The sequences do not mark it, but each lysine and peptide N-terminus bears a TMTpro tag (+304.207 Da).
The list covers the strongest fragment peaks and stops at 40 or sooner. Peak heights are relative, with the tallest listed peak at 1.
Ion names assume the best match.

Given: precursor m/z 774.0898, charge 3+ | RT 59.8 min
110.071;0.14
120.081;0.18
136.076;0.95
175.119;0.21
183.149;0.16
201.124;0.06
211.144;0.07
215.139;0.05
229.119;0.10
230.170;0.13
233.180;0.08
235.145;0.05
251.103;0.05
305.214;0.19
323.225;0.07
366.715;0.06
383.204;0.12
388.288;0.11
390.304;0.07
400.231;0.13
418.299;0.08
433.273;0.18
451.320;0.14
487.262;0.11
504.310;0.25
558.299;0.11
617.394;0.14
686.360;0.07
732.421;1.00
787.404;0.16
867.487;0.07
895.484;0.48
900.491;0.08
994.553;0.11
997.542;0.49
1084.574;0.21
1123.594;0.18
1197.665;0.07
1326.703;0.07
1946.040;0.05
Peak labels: {"y1 +R": 175.119, "y3 +PQ": 400.231, "y4 +S": 487.262, "y5 +A": 558.299, "y6 +Q": 686.360, "y7 +T": 787.404, "y8 +L": 900.491, "y9 +P": 997.542, "y10 +S": 1084.574, "y11 +L": 1197.665, "y12 +E": 1326.703, "b1 +Q": 433.273, "b2 +A": 504.310, "b3 +L": 617.394, "b4 +D": 732.421, "b5 +Y": 895.484, "b6 +V": 994.553, "b7 +E": 1123.594, "y3-NH3": 383.204, "a5": 867.487, "int. PL-CO": 183.149, "int. LS": 201.124, "int. PL": 211.144, "int. LT": 215.139, "int. LD": 229.119, "Imm-Y": 136.076, "cleaved tag": 305.214}
Likeliest peptide: QALDYVELSPLTQASPQR 99%
Explained intensity: 83%
Bonds covered: 16 of 17
Source protein: TRIO and F-actin-binding protein (TRIOBP, Q9H2D6)
Precursor neutral mass: 2319.248 Da

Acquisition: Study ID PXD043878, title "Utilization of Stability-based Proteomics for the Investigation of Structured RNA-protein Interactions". The sample was obtained from Homo sapiens. The sample: strain: LNCaP; material: nuclear lysate. Digestion of the proteins employed trypsin. Instrument used: Orbitrap Exploris 480. Fragmentation used: HCD.